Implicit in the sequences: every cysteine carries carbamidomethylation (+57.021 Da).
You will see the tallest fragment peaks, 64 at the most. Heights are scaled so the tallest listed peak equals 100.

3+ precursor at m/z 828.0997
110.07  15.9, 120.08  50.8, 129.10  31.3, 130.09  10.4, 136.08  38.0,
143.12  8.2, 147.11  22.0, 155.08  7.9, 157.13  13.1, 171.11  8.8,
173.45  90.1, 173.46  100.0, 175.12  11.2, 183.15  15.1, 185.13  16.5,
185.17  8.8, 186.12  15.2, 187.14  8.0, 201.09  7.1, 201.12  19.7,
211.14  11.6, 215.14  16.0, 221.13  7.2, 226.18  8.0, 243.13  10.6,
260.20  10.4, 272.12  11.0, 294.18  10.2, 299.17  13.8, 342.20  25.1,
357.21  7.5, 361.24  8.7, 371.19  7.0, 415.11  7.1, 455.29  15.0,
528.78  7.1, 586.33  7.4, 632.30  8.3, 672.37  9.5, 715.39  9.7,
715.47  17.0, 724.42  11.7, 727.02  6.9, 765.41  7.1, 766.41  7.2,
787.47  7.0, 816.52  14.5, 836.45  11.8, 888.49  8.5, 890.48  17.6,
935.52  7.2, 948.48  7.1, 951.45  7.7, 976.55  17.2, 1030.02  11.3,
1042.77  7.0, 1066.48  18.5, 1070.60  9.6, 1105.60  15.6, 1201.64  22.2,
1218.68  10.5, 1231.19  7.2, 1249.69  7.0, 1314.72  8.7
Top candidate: ALNFADYGVDVVLECTGALLTLK
Confidence in the match: 0.99
Alternative assignments: none
Mods: only the fixed ones
Elemental formula: C112H180N26O35S
Matched intensity: 40%
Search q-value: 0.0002
Protein match: Glyceraldehyde-3-phosphate dehydrogenase (gapA, A0AA86AL51)
Location: 83-105
Organism: Sulfurospirillum multivorans
Order not fixed by the main ion series: A1-L2, F4-D6, Y7-V9, G17-L20
Ion assignments:
110.07  15.9 none, 120.08  50.8 imm F, 129.10  31.3 y1-H2O, 130.09  10.4 y1-NH3, 136.08  38.0 imm Y,
143.12  8.2 none, 147.11  22.0 y1, 155.08  7.9 none, 157.13  13.1 a2, 171.11  8.8 none,
173.45  90.1 none, 173.46  100.0 none, 175.12  11.2 none, 183.15  15.1 none, 185.13  16.5 b2,
185.17  8.8 none, 186.12  15.2 none, 187.14  8.0 none, 201.09  7.1 none, 201.12  19.7 none,
211.14  11.6 none, 215.14  16.0 none, 221.13  7.2 none, 226.18  8.0 none, 243.13  10.6 none,
260.20  10.4 y2, 272.12  11.0 int. GVD, 294.18  10.2 none, 299.17  13.8 b3, 342.20  25.1 int. VLE,
357.21  7.5 none, 361.24  8.7 y3, 371.19  7.0 int. GVDV, 415.11  7.1 none, 455.29  15.0 none,
528.78  7.1 none, 586.33  7.4 none, 632.30  8.3 b6, 672.37  9.5 none, 715.39  9.7 none,
715.47  17.0 y7, 724.42  11.7 none, 727.02  6.9 none, 765.41  7.1 none, 766.41  7.2 none,
787.47  7.0 none, 816.52  14.5 y8, 836.45  11.8 none, 888.49  8.5 none, 890.48  17.6 none,
935.52  7.2 none, 948.48  7.1 none, 951.45  7.7 b9, 976.55  17.2 y9, 1030.02  11.3 none,
1042.77  7.0 none, 1066.48  18.5 b10, 1070.60  9.6 none, 1105.60  15.6 y10, 1201.64  22.2 y11-NH3,
1218.68  10.5 y11, 1231.19  7.2 none, 1249.69  7.0 none, 1314.72  8.7 none

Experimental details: Organisms in this study: Sulfurospirillum multivorans and Sulfurospirillum cavolei NBRC 109482. Sample details: material: cells; extract: crude extract, short SDS gel cleanup. Peptides were produced with trypsin as the protease. The peptide ions were fragmented by HCD; the mass spectrometer was Orbitrap Fusion.